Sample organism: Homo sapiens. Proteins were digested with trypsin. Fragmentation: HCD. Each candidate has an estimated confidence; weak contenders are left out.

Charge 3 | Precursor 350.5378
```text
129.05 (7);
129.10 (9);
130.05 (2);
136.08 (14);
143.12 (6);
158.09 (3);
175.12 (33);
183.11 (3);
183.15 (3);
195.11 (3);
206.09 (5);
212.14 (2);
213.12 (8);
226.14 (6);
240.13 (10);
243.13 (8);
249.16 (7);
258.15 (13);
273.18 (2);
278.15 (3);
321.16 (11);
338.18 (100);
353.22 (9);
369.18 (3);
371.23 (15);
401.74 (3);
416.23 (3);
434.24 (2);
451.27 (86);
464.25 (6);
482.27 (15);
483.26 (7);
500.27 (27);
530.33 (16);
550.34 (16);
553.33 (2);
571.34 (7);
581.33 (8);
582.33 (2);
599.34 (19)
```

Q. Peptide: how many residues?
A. 8 residues.

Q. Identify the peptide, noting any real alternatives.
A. KELQ(+0.98)VLYR
Probability correct: 99%
Close rivals: none close

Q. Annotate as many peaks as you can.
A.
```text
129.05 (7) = unassigned;
129.10 (9) = unassigned;
130.05 (2) = unassigned;
136.08 (14) = Y immonium;
143.12 (6) = unassigned;
158.09 (3) = y1-NH3;
175.12 (33) = y1;
183.11 (3) = unassigned;
183.15 (3) = unassigned;
195.11 (3) = unassigned;
206.09 (5) = unassigned;
212.14 (2) = unassigned;
213.12 (8) = unassigned;
226.14 (6) = y3(2+);
240.13 (10) = b2-H2O;
243.13 (8) = EL internal;
249.16 (7) = unassigned;
258.15 (13) = b2;
273.18 (2) = unassigned;
278.15 (3) = unassigned;
321.16 (11) = y2-NH3;
338.18 (100) = y2;
353.22 (9) = b3-H2O;
369.18 (3) = unassigned;
371.23 (15) = b3;
401.74 (3) = unassigned;
416.23 (3) = unassigned;
434.24 (2) = y3-NH3;
451.27 (86) = y3;
464.25 (6) = unassigned;
482.27 (15) = b4-H2O;
483.26 (7) = unassigned;
500.27 (27) = b4;
530.33 (16) = unassigned;
550.34 (16) = y4;
553.33 (2) = unassigned;
571.34 (7) = a5;
581.33 (8) = b5-H2O;
582.33 (2) = unassigned;
599.34 (19) = b5
```

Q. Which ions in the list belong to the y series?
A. y1, y2, y3 and y4.